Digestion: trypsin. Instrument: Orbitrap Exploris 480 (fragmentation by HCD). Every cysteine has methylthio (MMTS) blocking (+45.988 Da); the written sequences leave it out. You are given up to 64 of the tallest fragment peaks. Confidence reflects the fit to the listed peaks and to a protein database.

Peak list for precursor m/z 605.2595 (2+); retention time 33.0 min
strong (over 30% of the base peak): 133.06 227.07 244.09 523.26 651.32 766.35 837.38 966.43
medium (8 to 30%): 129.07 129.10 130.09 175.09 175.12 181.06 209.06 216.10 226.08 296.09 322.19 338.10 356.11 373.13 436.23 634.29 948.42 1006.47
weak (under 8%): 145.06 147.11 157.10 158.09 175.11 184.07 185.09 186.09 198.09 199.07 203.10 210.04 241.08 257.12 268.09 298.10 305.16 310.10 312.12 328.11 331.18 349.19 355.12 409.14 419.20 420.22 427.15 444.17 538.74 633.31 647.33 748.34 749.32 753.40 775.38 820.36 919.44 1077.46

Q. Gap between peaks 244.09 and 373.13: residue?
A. The difference is 129.04, which corresponds to glutamate (E), residue mass 129.04.

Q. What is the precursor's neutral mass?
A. 1208.504 Da = 2 × (m/z − 1.00728).

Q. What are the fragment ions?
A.
y1-NH3 158.09
y1 175.12
a2 216.10
b2-H2O 226.08
b2-NH3 227.07
b2 244.09
y2-NH3 305.16
y2 322.19
b3-H2O 355.12
b3-NH3 356.11
b3 373.13
b4-NH3 427.15
y3 436.23
b4 444.17
y4 523.26
y9-H2O^2+ 538.74
y5-H2O 633.31
y5-NH3 634.29
y5 651.32
y6-H2O 748.34
y6-NH3 749.32
y6 766.35
y7-NH3 820.36
y7 837.38
y8-H2O 948.42
y8 966.43
y9-NH3 1077.46

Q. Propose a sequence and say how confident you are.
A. DQEADQSNFR
Chance of being right: 0.99

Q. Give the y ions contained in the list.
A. y1, y2, y3, y4, y5, y6, y7 and y8.

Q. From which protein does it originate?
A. eRF1/Pelota-like N-terminal domain-containing protein (AXG93_2834s1190, A0A176WFJ1), residues 380 to 389 (shared; other genes: 1).

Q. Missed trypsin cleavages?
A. None present.

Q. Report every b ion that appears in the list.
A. b2, b3 and b4.